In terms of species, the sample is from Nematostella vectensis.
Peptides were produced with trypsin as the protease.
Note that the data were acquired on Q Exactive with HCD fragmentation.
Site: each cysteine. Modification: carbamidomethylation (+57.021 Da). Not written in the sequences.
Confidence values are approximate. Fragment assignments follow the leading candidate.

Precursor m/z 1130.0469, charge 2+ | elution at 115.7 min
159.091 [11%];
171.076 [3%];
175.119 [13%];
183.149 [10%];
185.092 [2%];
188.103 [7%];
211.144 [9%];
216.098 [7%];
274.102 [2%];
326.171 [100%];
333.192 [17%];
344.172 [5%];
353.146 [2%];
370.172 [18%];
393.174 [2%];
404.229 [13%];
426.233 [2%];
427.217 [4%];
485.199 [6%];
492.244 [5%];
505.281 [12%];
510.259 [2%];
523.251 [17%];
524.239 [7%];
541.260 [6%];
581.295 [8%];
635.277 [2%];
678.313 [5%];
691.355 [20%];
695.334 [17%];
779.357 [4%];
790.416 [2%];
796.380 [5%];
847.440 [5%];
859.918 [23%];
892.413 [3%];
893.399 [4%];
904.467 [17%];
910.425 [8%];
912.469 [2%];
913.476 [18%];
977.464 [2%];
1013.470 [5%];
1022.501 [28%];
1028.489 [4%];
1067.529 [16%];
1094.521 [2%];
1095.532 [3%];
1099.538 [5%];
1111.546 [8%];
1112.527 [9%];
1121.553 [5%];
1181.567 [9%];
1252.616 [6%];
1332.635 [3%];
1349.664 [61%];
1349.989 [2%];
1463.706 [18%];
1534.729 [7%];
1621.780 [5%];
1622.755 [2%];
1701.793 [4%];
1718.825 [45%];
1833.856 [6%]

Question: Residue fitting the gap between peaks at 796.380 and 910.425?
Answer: Peak-to-peak difference 114.045; matches asparagine (N), residue mass 114.043.

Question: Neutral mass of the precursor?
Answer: 2258.079 Da [(m/z − 1.00728) × 2].

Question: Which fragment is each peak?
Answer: 333.192 (y2 +WK) | 404.229 (y3 +A) | 505.281 (y4 +T) | 691.355 (y5 +W) | 790.416 (y6 +V) | 847.440 (y7 +G) | 904.467 (y8 +G) | 1067.529 (y9 +Y) | 1181.567 (y10 +N) | 1252.616 (y11 +A) | 1349.664 (y12 +P) | 1463.706 (y13 +N) | 1534.729 (y14 +A) | 1621.780 (y15 +S) | 1718.825 (y16 +P) | 859.918 (y16++) | 1833.856 (y17 +D) | 1022.501 (y19++ +PL) | 216.098 (b2 +NT) | 426.233 (b4 +PL) | 541.260 (b5 +D) | 796.380 (b8 +PSA) | 910.425 (b9 +N) | 1332.635 (y12-NH3) | 1701.793 (y16-NH3) | 523.251 (b5-H2O) | 524.239 (b5-NH3) | 779.357 (b8-NH3) | 892.413 (b9-H2O) | 893.399 (b9-NH3) | 188.103 (a2) | 183.149 (internal-PL-CO) | 185.092 (internal-PS) | 211.144 (internal-PL) | 326.171 (internal-PLD) | 370.172 (internal-PSAN) | 427.217 (internal-TPLD) | 510.259 (internal-PLDPS) | 581.295 (internal-PLDPSA) | 159.091 (Imm-W)

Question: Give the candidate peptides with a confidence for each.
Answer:
- NTPLDPSANPANYGGVWTAWK | confident

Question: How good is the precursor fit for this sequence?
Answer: Calculated m/z: 1130.0451; error: +1.6 ppm.

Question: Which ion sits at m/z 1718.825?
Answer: m/z 1718.825, ion y16, the last 16 residues (PSANPANYGGVWTAWK), charge 1+.